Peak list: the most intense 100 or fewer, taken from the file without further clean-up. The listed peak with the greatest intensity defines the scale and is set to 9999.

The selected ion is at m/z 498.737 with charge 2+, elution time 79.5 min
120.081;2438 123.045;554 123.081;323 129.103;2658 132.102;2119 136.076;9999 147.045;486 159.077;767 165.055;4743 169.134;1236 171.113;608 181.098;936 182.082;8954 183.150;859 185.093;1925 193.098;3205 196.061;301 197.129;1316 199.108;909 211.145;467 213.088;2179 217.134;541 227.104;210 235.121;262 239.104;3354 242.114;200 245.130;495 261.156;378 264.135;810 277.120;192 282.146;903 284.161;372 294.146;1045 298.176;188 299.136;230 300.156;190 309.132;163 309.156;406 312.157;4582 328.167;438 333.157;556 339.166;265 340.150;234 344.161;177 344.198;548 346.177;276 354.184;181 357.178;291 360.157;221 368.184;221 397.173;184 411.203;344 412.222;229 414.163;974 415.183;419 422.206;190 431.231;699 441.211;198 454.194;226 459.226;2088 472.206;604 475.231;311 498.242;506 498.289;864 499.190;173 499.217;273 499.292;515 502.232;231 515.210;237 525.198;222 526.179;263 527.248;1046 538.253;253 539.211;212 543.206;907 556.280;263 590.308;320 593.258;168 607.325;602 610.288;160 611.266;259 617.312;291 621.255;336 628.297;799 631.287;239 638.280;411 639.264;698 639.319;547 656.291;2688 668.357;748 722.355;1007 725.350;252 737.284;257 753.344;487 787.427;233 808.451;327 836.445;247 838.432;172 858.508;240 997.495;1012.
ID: DPVFPTTGY
Chance of being right: 99%
Other possibilities: none found
PTMs: none | Cleavages seen: 7 of 8 | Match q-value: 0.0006 | Species: Homo sapiens | Residues the ladder does not order: D1-P2
Ion assignments: 120.081: F immonium; 136.076: Y immonium; 159.077: TG internal; 169.134: PV-CO internal; 171.113: PT-CO internal; 181.098: PT-H2O internal; 182.082: y1; 185.093: a2; 197.129: PV internal; 199.108: PT internal; 213.088: b2; 217.134: FP-CO internal; 239.104: y2; 245.130: FP internal; 282.146: PTT-H2O internal; 284.161: a3; 294.146: b3-H2O; 300.156: PTT internal; 312.157: b3; 328.167: FPT-H2O internal; 340.150: y3; 344.198: PVF internal; 346.177: FPT internal; 357.178: PTTG internal; 431.231: a4; 441.211: b4-H2O; 459.226: b4; 538.253: y5; 556.280: b5; 639.319: b6-H2O

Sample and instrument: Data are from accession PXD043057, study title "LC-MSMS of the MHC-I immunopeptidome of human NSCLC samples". Sample source (organism): Homo sapiens. Frozen tumor tissue homogenized in CHAPS lysis buffer; MHC I complexes immunoprecipitated with W6/32 antibody beads, acid-eluted, peptides desalted on C18 stage tips; label-free nanoLC-MS/MS (C18, positive mode) on Q Exactive HF or Orbitrap Exploris 480. Sample details: material: lung tumor tissue; clinical group: non-small cell lung carcinoma; extract: MHC class I immunoprecipitation (W6/32), eluted peptides. Peptides analyzed as is, no protease digest.